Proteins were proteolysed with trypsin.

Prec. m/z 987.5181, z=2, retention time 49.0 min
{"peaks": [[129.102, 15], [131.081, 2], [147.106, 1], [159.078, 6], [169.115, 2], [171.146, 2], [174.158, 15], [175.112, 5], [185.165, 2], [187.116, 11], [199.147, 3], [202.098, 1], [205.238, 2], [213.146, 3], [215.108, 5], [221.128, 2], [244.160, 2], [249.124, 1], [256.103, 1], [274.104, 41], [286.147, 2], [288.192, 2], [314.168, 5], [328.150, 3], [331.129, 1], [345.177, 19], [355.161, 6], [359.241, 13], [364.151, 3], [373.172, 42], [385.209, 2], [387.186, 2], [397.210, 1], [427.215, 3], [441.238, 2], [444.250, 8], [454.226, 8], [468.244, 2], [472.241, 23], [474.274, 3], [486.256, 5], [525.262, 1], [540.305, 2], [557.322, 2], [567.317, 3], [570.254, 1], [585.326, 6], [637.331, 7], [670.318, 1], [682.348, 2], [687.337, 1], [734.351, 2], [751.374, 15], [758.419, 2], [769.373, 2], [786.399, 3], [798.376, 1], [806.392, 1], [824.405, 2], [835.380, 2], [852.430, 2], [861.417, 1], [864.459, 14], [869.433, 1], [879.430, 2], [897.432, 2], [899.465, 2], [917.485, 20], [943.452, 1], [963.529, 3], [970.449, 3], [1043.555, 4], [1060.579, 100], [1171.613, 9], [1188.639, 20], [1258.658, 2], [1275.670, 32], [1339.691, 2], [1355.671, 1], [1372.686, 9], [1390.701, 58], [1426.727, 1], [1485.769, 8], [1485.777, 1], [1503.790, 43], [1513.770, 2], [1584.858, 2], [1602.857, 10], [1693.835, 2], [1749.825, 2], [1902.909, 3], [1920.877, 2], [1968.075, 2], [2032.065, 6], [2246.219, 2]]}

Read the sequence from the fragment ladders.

Neutral mass 1973.022 Da (precursor m/z 987.5181, 2+).

The y series goes from the C-terminus, and its starting value is water plus a proton (19.018):
y? 359.241: +340.223 = residues left unassigned
y? 637.331: +278.090 = possibly D + Y, or F + M, or M + M(+15.99) (order not shown)
y? 751.374: +114.043 = N
y? 864.459: +113.085 = L/I
y? 963.529: +99.070 = V
y? 1060.579: +97.050 = P
y? 1188.639: +128.060 = Q
y? 1275.670: +87.031 = S
The last y ion falls 698.36 short of MH+, which corresponds to residues left unassigned

Take a proton (1.007) as the start and read the b series from the N-terminus:
b2 159.078: +158.071 = possibly A + S, or G + T (order not shown)
b3 274.104: +115.026 = D
b4 373.172: +99.068 = V
b5 472.241: +99.069 = V
b6 585.326: +113.085 = L/I
b8 786.399: +201.073 = possibly N + S (order not shown)

The complement of y 1275.670 lies 114.04 from b 585.326: N

Putting the steps together: <gap 158.071>DVVLNSQPVLN<gap 278.090><gap 340.223>. This is not a full sequence. Mass does not tell L from I, so L stands for either.

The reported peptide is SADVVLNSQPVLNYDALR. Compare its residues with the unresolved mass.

The gap of 158.071 is SA, calculated 158.069.
The gap of 278.090 is YD, calculated 278.090.
The gap of 340.223 is ALR, calculated 340.222.
Its calculated mass is 1973.022 Da, and the precursor gives 1973.022.

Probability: 0.99
What each peak is: 131.081 = a2, 159.078 = b2, 274.104 = b3, 345.177 = a4, 355.161 = b4-H2O, 359.241 = y3, 373.172 = b4, 385.209 = int ADVV, 454.226 = b5-H2O, 472.241 = b5, 567.317 = b6-H2O, 585.326 = b6, 637.331 = y5, 682.348 = b7-NH3, 734.351 = y6-NH3, 751.374 = y6, 769.373 = b8-NH3, 786.399 = b8, 864.459 = y7, 897.432 = b9-NH3, 963.529 = y8, 1043.555 = y9-NH3, 1060.579 = y9, 1171.613 = y10-NH3, 1188.639 = y10, 1275.670 = y11, 1372.686 = y12-NH3, 1485.769 = y13-NH3